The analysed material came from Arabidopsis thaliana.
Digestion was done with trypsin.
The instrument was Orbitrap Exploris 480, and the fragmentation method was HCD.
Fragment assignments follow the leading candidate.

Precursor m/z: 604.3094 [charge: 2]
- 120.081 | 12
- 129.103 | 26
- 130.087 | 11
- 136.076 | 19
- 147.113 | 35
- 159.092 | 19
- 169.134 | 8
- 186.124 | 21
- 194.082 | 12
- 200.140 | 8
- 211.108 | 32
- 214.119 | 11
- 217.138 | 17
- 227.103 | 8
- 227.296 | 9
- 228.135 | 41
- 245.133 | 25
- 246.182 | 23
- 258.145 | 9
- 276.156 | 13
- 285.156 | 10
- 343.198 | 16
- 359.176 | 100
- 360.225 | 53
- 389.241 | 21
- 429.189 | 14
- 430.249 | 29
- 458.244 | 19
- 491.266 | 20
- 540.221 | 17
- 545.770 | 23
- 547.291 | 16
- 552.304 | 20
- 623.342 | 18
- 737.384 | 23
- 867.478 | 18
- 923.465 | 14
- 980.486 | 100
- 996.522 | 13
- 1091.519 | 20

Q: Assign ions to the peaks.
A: y1-H2O+ (129.103) | y1-NH3+ (130.087) | imm Y (136.076) | y1+ (147.113) | imm W (159.092) | a2+ (200.140) | b2-NH3+ (211.108) | b2+ (228.135) | y2-H2O+ (258.145) | y2+ (276.156) | b3+ (285.156) | y3+ (389.241) | GWNA internal (429.189) | y9-H2O++ (545.770) | y4+ (552.304) | y5+ (623.342) | y6+ (737.384) | y7+ (923.465) | y8+ (980.486) | y9-NH3+ (1091.519)

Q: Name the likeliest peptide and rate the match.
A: VQGWNAYLEK
Certainty: very strong, 99%
Lower-ranked matches: none in contention

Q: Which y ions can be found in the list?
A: y1, y2, y3, y4, y5, y6, y7 and y8.

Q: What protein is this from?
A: Uridine 5'-monophosphate synthase (PYRE-F, Q42586), residues 464 to 473; the same sequence is also encoded elsewhere (other genes: 1).

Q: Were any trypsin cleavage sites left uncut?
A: Missed cleavages: none.